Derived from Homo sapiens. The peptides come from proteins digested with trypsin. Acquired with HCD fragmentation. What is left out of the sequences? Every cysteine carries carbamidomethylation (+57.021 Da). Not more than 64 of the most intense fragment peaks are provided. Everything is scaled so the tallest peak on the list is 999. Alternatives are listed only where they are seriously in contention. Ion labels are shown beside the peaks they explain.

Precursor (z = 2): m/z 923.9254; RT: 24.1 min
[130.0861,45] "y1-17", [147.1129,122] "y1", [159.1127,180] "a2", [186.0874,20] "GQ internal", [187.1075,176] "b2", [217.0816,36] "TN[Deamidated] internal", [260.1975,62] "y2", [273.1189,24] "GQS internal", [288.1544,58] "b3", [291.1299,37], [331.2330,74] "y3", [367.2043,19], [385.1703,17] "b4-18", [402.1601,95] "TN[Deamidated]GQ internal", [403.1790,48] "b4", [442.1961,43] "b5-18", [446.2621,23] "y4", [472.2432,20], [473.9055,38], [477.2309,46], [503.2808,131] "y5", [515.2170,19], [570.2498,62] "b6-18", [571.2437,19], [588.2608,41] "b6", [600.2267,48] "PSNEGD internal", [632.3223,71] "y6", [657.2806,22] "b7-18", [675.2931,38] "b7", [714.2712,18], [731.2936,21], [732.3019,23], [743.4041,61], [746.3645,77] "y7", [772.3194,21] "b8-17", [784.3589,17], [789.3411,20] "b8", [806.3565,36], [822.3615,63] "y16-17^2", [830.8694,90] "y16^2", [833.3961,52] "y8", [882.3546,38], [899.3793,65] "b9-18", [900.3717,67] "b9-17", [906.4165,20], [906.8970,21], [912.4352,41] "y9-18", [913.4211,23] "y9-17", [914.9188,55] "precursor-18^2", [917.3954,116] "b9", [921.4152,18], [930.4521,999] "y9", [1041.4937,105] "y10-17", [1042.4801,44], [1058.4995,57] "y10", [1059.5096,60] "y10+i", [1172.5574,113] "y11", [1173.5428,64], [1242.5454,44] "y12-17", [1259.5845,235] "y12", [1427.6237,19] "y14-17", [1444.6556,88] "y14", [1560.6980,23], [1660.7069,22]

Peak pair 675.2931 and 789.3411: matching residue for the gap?
A residue mass of 114.0429, that of asparagine (N), matches the observed gap of 114.0480.

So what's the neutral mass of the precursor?
1845.836 Da, the result of (m/z minus 1.00728) times 2.

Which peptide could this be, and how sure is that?
* SVTN[Deamidated]GQSNQPSNEGDAIK	high

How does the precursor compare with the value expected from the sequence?
Against the calculated m/z of 923.9243, the error is +1.2 ppm.

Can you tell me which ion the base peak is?
You are looking at y9 at m/z 930.4521, which corresponds to the last 9 residues (PSNEGDAIK), charge 1+.

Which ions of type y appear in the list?
y1, y2, y3, y4, y5, y6, y7, y8, y9, y10, y11, y12, y14 and y16.

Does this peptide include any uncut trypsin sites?
None.